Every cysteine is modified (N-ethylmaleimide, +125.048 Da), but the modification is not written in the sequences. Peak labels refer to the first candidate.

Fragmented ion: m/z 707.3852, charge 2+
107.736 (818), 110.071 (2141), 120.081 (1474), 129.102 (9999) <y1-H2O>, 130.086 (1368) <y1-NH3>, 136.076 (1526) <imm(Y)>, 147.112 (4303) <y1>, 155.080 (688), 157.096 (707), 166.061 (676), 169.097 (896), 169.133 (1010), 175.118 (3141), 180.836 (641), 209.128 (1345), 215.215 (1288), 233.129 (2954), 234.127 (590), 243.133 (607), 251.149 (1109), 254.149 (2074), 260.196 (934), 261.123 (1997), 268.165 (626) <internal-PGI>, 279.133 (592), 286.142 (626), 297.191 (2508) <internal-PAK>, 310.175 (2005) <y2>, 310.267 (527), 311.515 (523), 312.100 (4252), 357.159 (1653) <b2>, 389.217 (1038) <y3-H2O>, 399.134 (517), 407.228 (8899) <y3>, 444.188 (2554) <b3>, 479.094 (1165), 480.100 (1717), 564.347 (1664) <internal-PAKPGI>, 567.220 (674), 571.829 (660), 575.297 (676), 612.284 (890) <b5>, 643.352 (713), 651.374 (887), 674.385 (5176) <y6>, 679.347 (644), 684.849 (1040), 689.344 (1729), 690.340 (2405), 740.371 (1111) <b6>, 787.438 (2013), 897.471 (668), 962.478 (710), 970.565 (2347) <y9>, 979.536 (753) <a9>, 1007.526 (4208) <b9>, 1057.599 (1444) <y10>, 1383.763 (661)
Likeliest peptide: CKSPAKPGIPYK (0.99)
Modifications: only the fixed ones; Intensity explained: 53%; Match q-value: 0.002; Protein match: proton-translocating NAD(P)(+) transhydrogenase (Nnt, A0A8I6A0P0); Location: 99-110; Taxon: Rattus norvegicus

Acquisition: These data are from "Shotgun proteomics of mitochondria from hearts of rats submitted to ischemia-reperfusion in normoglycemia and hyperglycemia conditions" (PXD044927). Organism(s): Rattus norvegicus. Sample conditions: material: cardiac mitochondria; treatment: ex vivo ischemia-reperfusion; medium: hyperglycemic Krebs-Henseleit buffer. Enzymatic digestion was performed using trypsin. Measured on Q Exactive HF.